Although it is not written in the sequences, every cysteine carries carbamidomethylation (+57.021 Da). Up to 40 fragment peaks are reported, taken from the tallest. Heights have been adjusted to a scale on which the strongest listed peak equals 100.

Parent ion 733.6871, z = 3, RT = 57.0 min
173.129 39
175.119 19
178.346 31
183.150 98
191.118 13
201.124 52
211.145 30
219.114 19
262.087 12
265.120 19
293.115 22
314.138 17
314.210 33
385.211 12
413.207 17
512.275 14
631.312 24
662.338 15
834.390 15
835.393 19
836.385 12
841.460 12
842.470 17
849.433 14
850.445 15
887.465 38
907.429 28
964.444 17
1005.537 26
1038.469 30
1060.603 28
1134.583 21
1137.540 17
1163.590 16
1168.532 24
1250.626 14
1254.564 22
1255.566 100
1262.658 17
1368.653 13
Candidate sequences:
1. TCNDVVFLLVMGDESDKTR (90%)
Modified residues: only the fixed ones; Calculated monoisotopic mass: 2198.0348 Da; Precursor mass error: +2.1 ppm; Bonds covered: 6 of 18; Precursor neutral mass: 2198.039 Da; Stretches of unproven order: T1-C2, N3-L8, G12-T18
Assignments: {"y1": 175.119, "b2": 262.087, "y8": 907.429, "y9": 1038.469, "y10": 1137.540, "y11": 1250.626}

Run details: The origin of the sample is Arabidopsis thaliana. Recorded for this sample: material: whole seedlings; time: 11 days old. Proteolysis: trypsin. Measured on Orbitrap Fusion Lumos (HCD).